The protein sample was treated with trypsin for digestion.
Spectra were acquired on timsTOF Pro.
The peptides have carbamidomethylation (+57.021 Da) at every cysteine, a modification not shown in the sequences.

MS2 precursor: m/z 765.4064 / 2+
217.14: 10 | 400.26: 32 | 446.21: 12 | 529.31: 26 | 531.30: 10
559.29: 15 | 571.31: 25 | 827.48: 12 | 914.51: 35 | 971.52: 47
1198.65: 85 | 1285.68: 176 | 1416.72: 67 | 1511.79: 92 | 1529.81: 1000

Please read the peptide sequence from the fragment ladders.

The 2+ precursor at m/z 765.4064 corresponds to a neutral mass of 1528.798 Da.

y series | from C-terminus | start H2O + H+ (19.018):
y? 400.26: +381.24 = an open gap
y? 529.31: +129.05 = E
y? 827.48: +298.17 = an open gap
y? 914.51: +87.03 = S
y? 971.52: +57.01 = G
y? 1198.65: +227.13 = a gap that fits A + R, or L/I + N, or Q + V (order open)
y? 1285.68: +87.03 = S
y? 1416.72: +131.04 = M
Interval from the last y ion to the full peptide (MH+): 113.09 = L/I

b ladder, read from the N-terminal end, beginning with a proton (1.007):
b? 446.21: +445.20 = an open gap
b? 559.29: +113.08 = L/I

Given the precursor mass, the b ion at 446.21 and the y ion at 1198.65 break bonds that are 114.05 apart: possibly N, or G + G

Result: LMS[114.05]LGS[298.17]E[381.24], incomplete where a mass is shown. Leu and Ile weigh the same, so both are written L.

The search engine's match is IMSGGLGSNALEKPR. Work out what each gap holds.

The gap of 114.05 is GG, calculated 114.043.
The gap of 298.17 is NAL, calculated 298.164.
The gap of 381.24 is KPR, calculated 381.249.
The whole peptide comes to 1528.803 Da, against 1528.798 measured.

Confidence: high
Peak identities: 217.14 (a2), 400.26 (y3), 446.21 (b5), 529.31 (y4), 531.30 (a6), 559.29 (b6), 571.31 (y11 2+), 827.48 (y7), 914.51 (y8), 971.52 (y9), 1198.65 (y12), 1285.68 (y13), 1416.72 (y14), 1529.81 (prec)